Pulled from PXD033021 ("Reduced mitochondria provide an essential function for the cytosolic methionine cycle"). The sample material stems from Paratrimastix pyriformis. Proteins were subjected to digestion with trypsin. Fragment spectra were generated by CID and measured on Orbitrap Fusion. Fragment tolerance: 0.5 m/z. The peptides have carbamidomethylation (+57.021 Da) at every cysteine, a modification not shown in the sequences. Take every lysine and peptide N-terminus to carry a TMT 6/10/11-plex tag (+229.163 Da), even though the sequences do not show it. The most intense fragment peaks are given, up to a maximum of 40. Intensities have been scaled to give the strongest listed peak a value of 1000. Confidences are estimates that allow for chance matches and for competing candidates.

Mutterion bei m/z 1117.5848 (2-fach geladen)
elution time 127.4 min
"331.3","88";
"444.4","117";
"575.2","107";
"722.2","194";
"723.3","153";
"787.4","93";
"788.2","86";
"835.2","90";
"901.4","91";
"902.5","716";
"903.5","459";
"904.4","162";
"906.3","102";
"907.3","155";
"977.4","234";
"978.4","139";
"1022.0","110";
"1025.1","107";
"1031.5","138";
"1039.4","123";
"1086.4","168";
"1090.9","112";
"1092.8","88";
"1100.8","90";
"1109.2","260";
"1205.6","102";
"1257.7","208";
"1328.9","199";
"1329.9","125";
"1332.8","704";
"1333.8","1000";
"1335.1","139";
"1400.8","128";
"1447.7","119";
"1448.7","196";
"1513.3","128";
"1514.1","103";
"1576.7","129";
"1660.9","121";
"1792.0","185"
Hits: {"TLSQQDGANIAAIFAAEER": 0.99}
Calculated monoisotopic mass: 2233.1542 Da
Precursor mass error: +0.4 ppm
Explained intensity: 48%
Cleavages seen: 9 of 18
Source protein: Profilin (PAPYR_7063, A0ABQ8UHU8)
Species: Paratrimastix pyriformis
Neutral mass: 2233.155 Da
Peak assignments:
| m/z | ion |
|---|---|
| 331.3 | b1 |
| 444.4 | b2 |
| 575.2 | y5 |
| 722.2 | y6 |
| 787.4 | b5 |
| 835.2 | y7 |
| 902.5 | b6 |
| 903.5 | b6 isotope |
| 906.3 | y8 |
| 977.4 | y9 |
| 978.4 | y9 isotope |
| 1257.7 | b10 |
| 1328.9 | b11 |
| 1329.9 | b11 isotope |
| 1332.8 | y13 |
| 1447.7 | y14 |